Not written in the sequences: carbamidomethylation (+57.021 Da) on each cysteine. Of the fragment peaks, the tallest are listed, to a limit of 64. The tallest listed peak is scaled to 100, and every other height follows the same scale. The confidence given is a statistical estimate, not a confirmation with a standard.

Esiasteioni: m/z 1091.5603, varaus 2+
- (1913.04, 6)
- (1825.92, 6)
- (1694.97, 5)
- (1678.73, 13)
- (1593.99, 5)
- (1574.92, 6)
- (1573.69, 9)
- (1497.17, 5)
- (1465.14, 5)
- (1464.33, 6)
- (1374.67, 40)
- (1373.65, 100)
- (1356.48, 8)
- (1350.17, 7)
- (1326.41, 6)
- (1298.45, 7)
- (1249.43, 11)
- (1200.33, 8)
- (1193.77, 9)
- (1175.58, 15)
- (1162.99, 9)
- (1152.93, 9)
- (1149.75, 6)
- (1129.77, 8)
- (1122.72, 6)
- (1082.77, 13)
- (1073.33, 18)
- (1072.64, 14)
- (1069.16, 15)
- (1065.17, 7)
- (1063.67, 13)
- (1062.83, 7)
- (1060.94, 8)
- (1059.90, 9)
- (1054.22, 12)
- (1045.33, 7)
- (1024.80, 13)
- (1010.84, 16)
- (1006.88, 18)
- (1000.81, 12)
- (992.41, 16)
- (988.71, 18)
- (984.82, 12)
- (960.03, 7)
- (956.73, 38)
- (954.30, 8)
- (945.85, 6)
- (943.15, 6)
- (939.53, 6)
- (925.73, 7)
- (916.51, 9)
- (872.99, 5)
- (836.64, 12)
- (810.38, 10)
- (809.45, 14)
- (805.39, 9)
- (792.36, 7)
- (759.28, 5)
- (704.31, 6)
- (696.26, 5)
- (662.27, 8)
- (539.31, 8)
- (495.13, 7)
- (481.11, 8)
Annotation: 704.31 (y6+) | 805.39 (y7+ +T) | 1175.58 (y10+ +LEQ) | 1373.65 (y12+ +PT) | 1573.69 (y14+ +SL) | 956.73 (y17++ +PIQ) | 481.11 (b5+) | 696.26 (b7+ +QS) | 809.45 (b8+ +L) | 1054.22 (y19-H2O++) | 792.36 (b8-NH3+) | 1082.77 (precursor-H2O++) | 1374.67 (y12+ isotope)
Rank 1: GNVPIQSLPTLEQTQAWDGK
Confidence in the match: confident, 99%
Mass error: -0.3 ppm; Share of listed intensity explained: 38%; Protein: protein disulfide-isomerase (KP509_37G065900, A0A8T2Q9V1); Order not shown by the fragments: G1-V3, P4-I5, P9-T10, L11-Q13, Q15-K20

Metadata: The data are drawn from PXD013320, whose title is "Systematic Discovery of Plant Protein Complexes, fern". The biological material was derived from Ceratopteris richardii. Conditions of this sample: run type: fraction series; material: frond extract; extract: native extract, size exclusion chromatography. Proteolysis: trypsin. Measurements were performed with Orbitrap Fusion as the instrument. The fragment scans are low resolution (about ±0.5 m/z).